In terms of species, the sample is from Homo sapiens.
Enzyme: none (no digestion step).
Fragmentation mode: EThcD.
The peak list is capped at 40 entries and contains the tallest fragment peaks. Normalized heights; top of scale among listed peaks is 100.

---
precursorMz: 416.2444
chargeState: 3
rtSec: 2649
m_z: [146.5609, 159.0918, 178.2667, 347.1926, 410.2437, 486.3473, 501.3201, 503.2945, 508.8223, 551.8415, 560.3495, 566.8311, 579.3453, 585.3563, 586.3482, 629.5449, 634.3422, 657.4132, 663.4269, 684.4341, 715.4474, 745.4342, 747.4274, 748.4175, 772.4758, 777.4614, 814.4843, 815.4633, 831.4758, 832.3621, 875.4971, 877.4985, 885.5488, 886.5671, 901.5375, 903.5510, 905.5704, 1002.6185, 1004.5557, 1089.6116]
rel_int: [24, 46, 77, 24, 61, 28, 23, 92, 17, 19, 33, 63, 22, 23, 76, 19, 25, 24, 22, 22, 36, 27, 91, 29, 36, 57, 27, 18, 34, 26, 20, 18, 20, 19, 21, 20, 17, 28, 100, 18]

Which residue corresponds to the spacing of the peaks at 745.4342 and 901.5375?
The interval measures 156.1033 and matches arginine (R), residue mass 156.1011.

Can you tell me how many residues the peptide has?
Its length is 10 residues.

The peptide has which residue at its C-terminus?
Leucine or isoleucine, symbol L/I.

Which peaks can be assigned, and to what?
y8++ = 508.8223, z4 = 501.3201, z6 +MI = 745.4342, z7 +R = 901.5375, c3 +ETV = 347.1926, c4 +R = 503.2945, c5 +M = 634.3422, c6 +I = 747.4274, c7 +K = 875.4971, c8 +E = 1004.5557, c9++ +K = 566.8311, precursor-H2O+++ = 410.2437

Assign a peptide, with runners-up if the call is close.
ETVRMIKEKL 99%

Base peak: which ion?
m/z 1004.5557 corresponds to c8, i.e. the first 8 residues (ETVRMIKE), charge 1+.